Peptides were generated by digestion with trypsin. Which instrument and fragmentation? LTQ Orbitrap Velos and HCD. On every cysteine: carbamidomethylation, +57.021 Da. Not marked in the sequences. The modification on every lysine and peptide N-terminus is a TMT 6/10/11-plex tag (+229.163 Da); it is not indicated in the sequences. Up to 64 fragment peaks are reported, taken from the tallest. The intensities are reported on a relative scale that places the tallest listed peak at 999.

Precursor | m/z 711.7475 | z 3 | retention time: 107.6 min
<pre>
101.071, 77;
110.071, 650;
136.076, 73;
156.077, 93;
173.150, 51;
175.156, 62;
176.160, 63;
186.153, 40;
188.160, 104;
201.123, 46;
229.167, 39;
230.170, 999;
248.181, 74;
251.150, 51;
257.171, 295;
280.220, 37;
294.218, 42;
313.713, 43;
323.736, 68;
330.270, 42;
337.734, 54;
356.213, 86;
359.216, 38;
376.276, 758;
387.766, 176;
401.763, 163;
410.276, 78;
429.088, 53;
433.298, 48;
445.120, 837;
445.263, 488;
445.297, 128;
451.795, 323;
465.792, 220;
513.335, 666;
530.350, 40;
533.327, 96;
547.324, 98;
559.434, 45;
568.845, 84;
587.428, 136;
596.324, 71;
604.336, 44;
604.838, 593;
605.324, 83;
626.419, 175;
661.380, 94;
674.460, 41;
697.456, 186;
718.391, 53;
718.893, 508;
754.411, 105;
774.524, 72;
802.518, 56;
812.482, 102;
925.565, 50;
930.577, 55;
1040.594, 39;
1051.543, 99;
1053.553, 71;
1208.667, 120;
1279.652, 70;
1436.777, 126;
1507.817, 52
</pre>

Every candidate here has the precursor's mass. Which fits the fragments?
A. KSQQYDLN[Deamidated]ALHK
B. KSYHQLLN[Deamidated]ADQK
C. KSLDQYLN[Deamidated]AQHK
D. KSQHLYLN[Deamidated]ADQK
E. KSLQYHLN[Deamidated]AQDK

A = KSQQYDLN[Deamidated]ALHK. Matched b and y ions per candidate: 25 for A, 5 for B, 8 for C, 7 for D and 5 for E.

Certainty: 99%
Peaks accounted for:
- Q immonium, 101.071
- H immonium, 110.071
- Y immonium, 136.076
- intact tag, 230.170
- internal LH, 251.150
- y2^2, 257.171
- b1^2, 294.218
- y3^2, 313.713
- b2^2, 337.734
- y1, 376.276
- b3^2, 401.763
- b4^2, 465.792
- y2, 513.335
- b5^2, 547.324
- a1, 559.434
- b1, 587.428
- b6-NH3^2, 596.324
- b6^2, 604.838
- y3, 626.419
- b7^2, 661.380
- b2, 674.460
- y4, 697.456
- b8^2, 718.893
- b9^2, 754.411
- a3, 774.524
- b3, 802.518
- y5, 812.482
- y6, 925.565
- b4, 930.577
- y7, 1040.594
- b6, 1208.667
- b8, 1436.777
- b9, 1507.817